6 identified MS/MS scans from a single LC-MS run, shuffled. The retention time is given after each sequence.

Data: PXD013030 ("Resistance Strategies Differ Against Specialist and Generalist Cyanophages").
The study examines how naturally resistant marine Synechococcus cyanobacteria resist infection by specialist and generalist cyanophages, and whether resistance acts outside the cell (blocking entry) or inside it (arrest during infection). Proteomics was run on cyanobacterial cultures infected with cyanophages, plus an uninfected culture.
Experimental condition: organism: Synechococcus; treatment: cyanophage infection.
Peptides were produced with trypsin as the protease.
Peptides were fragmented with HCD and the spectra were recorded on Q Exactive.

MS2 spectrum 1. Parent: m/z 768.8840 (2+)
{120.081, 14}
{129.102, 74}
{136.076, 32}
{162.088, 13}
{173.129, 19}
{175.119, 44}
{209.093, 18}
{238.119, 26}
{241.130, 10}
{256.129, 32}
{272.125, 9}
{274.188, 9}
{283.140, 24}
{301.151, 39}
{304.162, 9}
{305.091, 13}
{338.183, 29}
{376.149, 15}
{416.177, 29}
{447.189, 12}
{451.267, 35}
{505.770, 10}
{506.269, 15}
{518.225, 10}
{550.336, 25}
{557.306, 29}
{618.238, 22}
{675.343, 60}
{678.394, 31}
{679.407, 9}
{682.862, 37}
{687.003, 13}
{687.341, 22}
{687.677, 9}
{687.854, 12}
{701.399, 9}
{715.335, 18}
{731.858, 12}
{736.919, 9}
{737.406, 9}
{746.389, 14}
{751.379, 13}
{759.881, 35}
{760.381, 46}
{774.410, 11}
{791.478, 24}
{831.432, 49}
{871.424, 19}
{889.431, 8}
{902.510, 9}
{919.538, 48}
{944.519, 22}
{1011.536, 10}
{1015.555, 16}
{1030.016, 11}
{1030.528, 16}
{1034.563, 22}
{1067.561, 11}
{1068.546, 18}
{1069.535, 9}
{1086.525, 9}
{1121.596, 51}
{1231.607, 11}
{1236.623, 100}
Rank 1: (cam)-DKDSDQLQVIYR
Match probability: 0.85
Other candidates: something unlisted (confidence 0.15)
Peak annotations: {"175.119": "y1", "338.183": "y2", "451.267": "y3", "550.336": "y4", "678.394": "y5", "791.478": "y6", "919.538": "y7", "1034.563": "y8", "1121.596": "y9", "1236.623": "y10", "682.862": "y11++", "301.151": "b2", "416.177": "b3", "618.238": "b5", "902.510": "y7-NH3", "283.140": "b2-H2O", "759.881": "p-H2O++", "760.381": "p-NH3++", "136.076": "immonium Y"}
RT: 113.6 min

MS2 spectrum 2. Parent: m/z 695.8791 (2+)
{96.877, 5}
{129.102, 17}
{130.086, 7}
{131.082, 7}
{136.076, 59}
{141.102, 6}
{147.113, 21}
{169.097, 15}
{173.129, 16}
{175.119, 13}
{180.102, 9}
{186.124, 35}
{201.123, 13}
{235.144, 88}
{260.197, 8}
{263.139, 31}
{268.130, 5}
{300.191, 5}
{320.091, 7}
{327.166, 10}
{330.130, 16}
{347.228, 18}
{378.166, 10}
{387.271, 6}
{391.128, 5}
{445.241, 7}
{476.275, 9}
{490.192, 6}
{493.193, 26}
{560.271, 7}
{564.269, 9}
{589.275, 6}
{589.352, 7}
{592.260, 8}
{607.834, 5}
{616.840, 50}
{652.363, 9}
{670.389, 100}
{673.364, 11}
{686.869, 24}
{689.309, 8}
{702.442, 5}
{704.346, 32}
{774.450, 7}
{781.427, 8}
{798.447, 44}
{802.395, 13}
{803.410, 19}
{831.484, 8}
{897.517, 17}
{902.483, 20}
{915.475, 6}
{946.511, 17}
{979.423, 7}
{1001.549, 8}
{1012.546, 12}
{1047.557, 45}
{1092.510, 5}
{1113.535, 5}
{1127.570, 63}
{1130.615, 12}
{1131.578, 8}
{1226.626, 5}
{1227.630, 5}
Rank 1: SAK(cam)TDEILESLK
Match probability: 0.90
Other candidates: none in contention
Peak annotations: {"147.113": "y1", "260.197": "y2", "347.228": "y3", "476.275": "y4", "589.352": "y5", "702.442": "y6", "831.484": "y7", "946.511": "y8", "1047.557": "y9", "616.840": "y10++", "652.363": "y11++", "445.241": "b4", "560.271": "b5", "689.309": "b6", "802.395": "b7", "915.475": "b8", "129.102": "y1-H2O", "130.086": "y1-NH3", "607.834": "y10-H2O++", "327.166": "b3-NH3", "1113.535": "b10-H2O", "1226.626": "b11-H2O", "131.082": "a2", "686.869": "p-H2O++", "1227.630": "b11-H2O 13C"}
RT: 126.0 min

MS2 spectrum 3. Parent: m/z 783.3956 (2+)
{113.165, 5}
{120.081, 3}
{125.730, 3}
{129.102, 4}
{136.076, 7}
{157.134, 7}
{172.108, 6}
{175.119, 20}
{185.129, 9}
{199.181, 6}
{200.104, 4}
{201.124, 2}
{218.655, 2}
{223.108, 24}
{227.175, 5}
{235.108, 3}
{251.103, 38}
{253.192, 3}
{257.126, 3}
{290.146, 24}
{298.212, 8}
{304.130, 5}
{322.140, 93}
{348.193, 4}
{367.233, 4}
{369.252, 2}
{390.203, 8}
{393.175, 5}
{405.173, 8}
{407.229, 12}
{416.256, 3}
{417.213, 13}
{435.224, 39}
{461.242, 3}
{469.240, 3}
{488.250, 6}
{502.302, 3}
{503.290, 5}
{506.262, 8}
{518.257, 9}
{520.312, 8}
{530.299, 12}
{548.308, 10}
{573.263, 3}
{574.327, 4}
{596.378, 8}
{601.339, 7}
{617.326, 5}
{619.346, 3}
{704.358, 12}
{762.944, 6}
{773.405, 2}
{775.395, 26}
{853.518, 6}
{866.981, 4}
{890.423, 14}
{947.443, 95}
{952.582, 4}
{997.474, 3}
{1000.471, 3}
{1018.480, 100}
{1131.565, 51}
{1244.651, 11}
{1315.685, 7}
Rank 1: SYALLAGDASVLDDR
Match probability: 0.99
Other candidates: none in contention
Peak annotations: {"175.119": "y1", "290.146": "y2", "405.173": "y3", "518.257": "y4", "617.326": "y5", "704.358": "y6", "775.395": "y7", "890.423": "y8", "947.443": "y9", "1018.480": "y10", "1131.565": "y11", "1244.651": "y12", "1315.685": "y13", "251.103": "b2", "322.140": "b3", "435.224": "b4", "548.308": "b5", "619.346": "b6", "1000.471": "y10-H2O", "304.130": "b3-H2O", "417.213": "b4-H2O", "530.299": "b5-H2O", "601.339": "b6-H2O", "223.108": "a2", "407.229": "a4", "520.312": "a5", "157.134": "AL-CO internal", "185.129": "AL internal", "199.181": "LL-CO internal", "227.175": "LL internal", "235.108": "YA internal", "298.212": "ALL internal", "348.193": "YAL internal", "369.252": "ALLA internal", "136.076": "immonium Y"}
RT: 169.0 min

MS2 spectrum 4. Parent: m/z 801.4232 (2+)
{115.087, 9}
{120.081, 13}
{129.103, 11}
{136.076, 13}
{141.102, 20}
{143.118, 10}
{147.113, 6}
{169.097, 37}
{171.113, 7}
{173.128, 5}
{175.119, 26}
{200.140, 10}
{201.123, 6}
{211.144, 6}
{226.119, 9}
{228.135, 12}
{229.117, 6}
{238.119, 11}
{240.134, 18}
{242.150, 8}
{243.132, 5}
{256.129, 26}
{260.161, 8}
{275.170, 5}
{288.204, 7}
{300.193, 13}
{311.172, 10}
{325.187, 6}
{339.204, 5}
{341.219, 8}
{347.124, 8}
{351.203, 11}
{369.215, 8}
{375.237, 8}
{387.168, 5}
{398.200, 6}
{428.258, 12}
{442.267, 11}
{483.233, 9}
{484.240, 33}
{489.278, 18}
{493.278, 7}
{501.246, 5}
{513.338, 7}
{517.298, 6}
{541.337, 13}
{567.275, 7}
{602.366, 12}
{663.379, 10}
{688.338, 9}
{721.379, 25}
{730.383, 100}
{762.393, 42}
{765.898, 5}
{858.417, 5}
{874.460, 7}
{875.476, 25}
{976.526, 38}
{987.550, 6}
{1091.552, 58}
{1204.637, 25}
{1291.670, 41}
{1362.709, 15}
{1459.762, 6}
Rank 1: AAPASLDTLC(cam)INSIR
Match probability: 0.99
Other candidates: none in contention
Peak annotations: {"175.119": "y1", "288.204": "y2", "375.237": "y3", "489.278": "y4", "602.366": "y5", "762.393": "y6", "875.476": "y7", "976.526": "y8", "1091.552": "y9", "1204.637": "y10", "1291.670": "y11", "1362.709": "y12", "1459.762": "y13", "730.383": "y13++", "765.898": "y14++", "240.134": "b3", "311.172": "b4", "398.200": "b5", "721.379": "y13-H2O++", "493.278": "b6-H2O", "115.087": "a2", "141.102": "AP-CO internal", "169.097": "AP internal", "173.128": "SL-CO internal", "200.140": "IN-CO internal", "201.123": "SL internal", "228.135": "IN internal", "229.117": "LD internal", "238.119": "PAS-H2O internal", "256.129": "PAS internal", "369.215": "PASL internal", "484.240": "PASLD internal"}
RT: 158.2 min

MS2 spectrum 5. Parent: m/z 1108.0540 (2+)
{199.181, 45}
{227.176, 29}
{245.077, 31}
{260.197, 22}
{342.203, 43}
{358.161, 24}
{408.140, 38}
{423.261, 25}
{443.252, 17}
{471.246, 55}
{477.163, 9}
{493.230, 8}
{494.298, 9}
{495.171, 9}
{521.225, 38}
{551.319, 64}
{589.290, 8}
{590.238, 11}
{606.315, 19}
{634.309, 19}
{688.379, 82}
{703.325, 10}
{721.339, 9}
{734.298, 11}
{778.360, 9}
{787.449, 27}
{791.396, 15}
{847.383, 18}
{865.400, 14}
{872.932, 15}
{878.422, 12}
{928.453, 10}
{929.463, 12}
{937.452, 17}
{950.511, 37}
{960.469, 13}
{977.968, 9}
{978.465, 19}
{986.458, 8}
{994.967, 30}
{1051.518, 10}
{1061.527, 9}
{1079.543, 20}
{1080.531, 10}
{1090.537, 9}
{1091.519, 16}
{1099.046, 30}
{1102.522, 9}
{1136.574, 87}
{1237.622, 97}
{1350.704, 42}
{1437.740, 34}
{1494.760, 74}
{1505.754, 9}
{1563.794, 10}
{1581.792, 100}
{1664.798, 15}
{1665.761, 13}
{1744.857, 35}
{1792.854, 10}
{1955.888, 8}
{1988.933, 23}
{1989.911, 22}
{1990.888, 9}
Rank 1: IIDEYSGSLTGEYVHGAYLK
Match probability: 0.99
Other candidates: none in contention
Peak annotations: {"260.197": "y2", "423.261": "y3", "494.298": "y4", "551.319": "y5", "688.379": "y6", "787.449": "y7", "950.511": "y8", "1136.574": "y10", "1237.622": "y11", "1350.704": "y12", "1437.740": "y13", "1494.760": "y14", "1581.792": "y15", "791.396": "y15++", "1744.857": "y16", "872.932": "y16++", "937.452": "y17++", "1988.933": "y18", "994.967": "y18++", "1051.518": "y19++", "227.176": "b2", "342.203": "b3", "471.246": "b4", "634.309": "b5", "721.339": "b6", "778.360": "b7", "865.400": "b8", "1792.854": "b17", "1955.888": "b18", "1563.794": "y15-H2O", "928.453": "y17-H2O++", "986.458": "y18-NH3++", "703.325": "b6-H2O", "847.383": "b8-H2O", "960.469": "b9-H2O", "199.181": "a2", "443.252": "a4", "606.315": "a5", "1099.046": "p-H2O++", "245.077": "DE internal", "358.161": "IDE internal", "408.140": "DEY internal", "495.171": "DEYS internal", "521.225": "IDEY internal"}
RT: 153.5 min

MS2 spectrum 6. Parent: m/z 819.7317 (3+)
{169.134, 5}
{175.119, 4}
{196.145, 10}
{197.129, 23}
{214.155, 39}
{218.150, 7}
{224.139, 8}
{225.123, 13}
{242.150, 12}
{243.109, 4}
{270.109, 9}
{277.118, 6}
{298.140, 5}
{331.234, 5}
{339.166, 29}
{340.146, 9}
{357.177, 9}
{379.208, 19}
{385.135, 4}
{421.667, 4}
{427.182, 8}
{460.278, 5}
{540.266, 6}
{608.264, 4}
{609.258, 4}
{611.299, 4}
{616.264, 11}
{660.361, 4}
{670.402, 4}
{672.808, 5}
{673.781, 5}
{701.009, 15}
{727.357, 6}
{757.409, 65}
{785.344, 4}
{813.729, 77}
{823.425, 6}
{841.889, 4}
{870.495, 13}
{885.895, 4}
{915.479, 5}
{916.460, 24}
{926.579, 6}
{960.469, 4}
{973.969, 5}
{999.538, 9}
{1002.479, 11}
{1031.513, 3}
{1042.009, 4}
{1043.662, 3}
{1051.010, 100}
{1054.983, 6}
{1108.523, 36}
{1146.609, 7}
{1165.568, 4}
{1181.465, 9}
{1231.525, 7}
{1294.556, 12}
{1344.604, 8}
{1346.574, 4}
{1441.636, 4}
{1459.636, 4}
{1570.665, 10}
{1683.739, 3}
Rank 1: QIDPGDGEDRDLFELPAEELAK
Match probability: 0.99
Other candidates: none in contention
Peak annotations: {"218.150": "y2", "331.234": "y3", "460.278": "y4", "660.361": "y6", "757.409": "y7", "379.208": "y7++", "870.495": "y8", "999.538": "y9", "1146.609": "y10", "823.425": "y14++", "916.460": "y16++", "973.969": "y17++", "1002.479": "y18++", "1051.010": "y19++", "701.009": "y19+++", "1108.523": "y20++", "242.150": "b2", "357.177": "b3", "1042.009": "y19-H2O++", "224.139": "b2-H2O", "225.123": "b2-NH3", "339.166": "b3-H2O", "608.264": "b6-H2O", "609.258": "b6-NH3", "1181.465": "b11-NH3", "1294.556": "b12-NH3", "1441.636": "b13-NH3", "1570.665": "b14-NH3", "785.344": "b14-H2O++", "1683.739": "b15-NH3", "841.889": "b15-H2O++", "1054.983": "b19-H2O++", "214.155": "a2", "813.729": "p-H2O+++", "270.109": "DPG internal", "277.118": "FE internal", "298.140": "PAE internal", "385.135": "DPGD internal", "427.182": "PAEE internal", "540.266": "PAEEL internal"}
RT: 187.7 min